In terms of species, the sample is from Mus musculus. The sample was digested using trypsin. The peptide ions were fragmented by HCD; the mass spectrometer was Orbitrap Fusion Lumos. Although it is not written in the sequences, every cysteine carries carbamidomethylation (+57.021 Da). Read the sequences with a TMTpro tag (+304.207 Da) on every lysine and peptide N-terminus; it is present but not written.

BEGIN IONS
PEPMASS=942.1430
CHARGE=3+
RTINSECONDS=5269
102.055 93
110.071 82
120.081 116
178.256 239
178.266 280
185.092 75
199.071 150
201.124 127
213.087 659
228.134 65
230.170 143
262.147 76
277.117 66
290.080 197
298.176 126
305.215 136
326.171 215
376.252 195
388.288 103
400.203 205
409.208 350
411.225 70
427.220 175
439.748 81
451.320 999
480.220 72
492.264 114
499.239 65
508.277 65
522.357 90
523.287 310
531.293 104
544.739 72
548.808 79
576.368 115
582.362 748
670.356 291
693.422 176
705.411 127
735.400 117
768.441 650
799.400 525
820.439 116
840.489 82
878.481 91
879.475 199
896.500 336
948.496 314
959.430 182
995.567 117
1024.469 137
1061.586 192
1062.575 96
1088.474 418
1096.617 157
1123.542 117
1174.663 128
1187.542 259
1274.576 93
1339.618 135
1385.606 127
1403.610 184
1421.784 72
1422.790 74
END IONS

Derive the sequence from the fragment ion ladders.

Precursor at m/z 942.1430 and 3+, hence neutral mass 2823.407 Da.

Reading from the C-terminal end, the y series starts at water plus a proton (19.018):
y1 451.320: +432.302 = K(+304.21)
y2 582.362: +131.042 = M
y3 768.441: +186.079 = W
y4 896.500: +128.059 = Q
y5 995.567: +99.067 = V
y6 1096.617: +101.050 = T
y? 1421.784: +325.167 = a gap (residues unknown)
Step from the final y ion to the whole peptide (MH+): 1402.63 = a gap (residues unknown)

Beginning at a proton (1.007), read the b ions from the N-terminus:
b1 376.252: +375.245 = A with the terminal +304.21
b2 523.287: +147.035 = M(+15.99)
b3 670.356: +147.069 = F
b4 799.400: +129.044 = E
b5 959.430: +160.030 = C(+57.02)
b6 1088.474: +129.044 = E
b7 1187.542: +99.068 = V
b8 1274.576: +87.034 = S
b9 1403.610: +129.034 = E

So far the sequence reads AM[Oxidation]FECEVSE[325.167]TVQWMK, with masses in place of the unread parts.

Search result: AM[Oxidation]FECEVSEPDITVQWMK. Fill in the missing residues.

325.167 = PDI (calculated 325.164)
Peptide mass: 2823.378 Da (calculated).

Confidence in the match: 90%
Peak assignments:
ion	m/z
imm. E	102.055
imm. F	120.081
internal PD-CO	185.092
internal TV	201.124
internal PD	213.087
internal VQ	228.134
internal FE	277.117
internal EC	290.080
tag ion	305.215
internal PDI	326.171
b1	376.252
internal PDIT	427.220
y1	451.320
b2	523.287
y6++	548.808
y2	582.362
b3	670.356
b4-CH4SO	735.400
y3	768.441
b4	799.400
y4-NH3	879.475
y4	896.500
b5	959.430
y5	995.567
b6-CH4SO	1024.469
b6	1088.474
y6	1096.617
b7-CH4SO	1123.542
b7	1187.542
b8	1274.576
b9-CH4SO	1339.618
b9-H2O	1385.606
b9	1403.610
y9	1421.784
y9 iso1	1422.790